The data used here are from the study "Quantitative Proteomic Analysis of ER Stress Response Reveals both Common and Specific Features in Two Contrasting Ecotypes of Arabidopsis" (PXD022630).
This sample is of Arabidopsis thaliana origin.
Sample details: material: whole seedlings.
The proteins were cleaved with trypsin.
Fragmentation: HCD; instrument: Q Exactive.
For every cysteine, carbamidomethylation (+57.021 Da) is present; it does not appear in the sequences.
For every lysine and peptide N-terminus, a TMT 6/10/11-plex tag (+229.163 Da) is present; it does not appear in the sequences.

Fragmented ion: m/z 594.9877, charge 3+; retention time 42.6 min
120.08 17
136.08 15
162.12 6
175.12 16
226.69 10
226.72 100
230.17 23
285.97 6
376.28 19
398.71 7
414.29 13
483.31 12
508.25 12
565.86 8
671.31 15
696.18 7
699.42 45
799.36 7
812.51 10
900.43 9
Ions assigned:
120.08: Imm-F
136.08: Imm-Y
175.12: y1
230.17: tag ion
414.29: b2
508.25: y4
671.31: y5
699.42: b5
799.36: y6
812.51: b6
900.43: y7
Top candidate: LAIGDLATQYFADR 99%
Modified residues: only the fixed ones
Mass error: -5.7 ppm
Backbone bonds with an ion: 8 of 13
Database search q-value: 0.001
Measured neutral mass: 1781.941 Da